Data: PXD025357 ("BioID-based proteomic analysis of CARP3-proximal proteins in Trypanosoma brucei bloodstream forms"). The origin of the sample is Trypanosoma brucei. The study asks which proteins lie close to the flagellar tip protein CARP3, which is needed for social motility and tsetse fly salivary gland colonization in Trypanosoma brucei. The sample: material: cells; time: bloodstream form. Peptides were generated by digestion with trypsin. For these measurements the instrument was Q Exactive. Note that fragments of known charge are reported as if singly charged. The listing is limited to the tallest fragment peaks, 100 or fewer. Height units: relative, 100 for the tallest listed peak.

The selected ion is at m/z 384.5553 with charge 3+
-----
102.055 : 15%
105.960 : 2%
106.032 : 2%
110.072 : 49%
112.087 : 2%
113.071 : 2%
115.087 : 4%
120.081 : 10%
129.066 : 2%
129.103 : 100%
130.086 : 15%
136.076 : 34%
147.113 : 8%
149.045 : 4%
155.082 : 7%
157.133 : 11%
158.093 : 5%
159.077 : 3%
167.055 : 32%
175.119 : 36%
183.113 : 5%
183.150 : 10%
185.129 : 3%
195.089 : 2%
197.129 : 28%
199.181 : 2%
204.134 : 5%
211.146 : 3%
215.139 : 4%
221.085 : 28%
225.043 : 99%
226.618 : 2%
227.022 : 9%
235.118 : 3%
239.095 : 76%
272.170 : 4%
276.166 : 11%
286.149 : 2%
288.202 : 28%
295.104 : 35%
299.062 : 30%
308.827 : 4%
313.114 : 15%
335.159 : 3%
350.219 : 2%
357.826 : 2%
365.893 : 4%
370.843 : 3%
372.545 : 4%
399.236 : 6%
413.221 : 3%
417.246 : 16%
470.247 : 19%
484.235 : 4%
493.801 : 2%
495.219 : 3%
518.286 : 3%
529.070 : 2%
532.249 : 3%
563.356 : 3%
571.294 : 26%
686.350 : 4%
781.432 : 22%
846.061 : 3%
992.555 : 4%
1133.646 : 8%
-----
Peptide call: ELKPLTGHTR
Conf.: 0.99
Mods: none
Molecular formula: C50H86N16O15
Explained intensity: 22%
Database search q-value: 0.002
Organism: Trypanosoma brucei
Neutral mass: 1150.644 Da
Residues the ladder does not order: E1-K3, P4-L5
Peaks accounted for: a1 (102.055); immonium H (110.072); immonium R-NH3 (112.087); y1-NH3 (158.093); y1 (175.119); a2 (215.139); y4-H2O²⁺ (226.618); y2 (276.166); y5²⁺ (286.149); y3 (413.221); y4 (470.247); b5-H2O (563.356); y5 (571.294); y7 (781.432)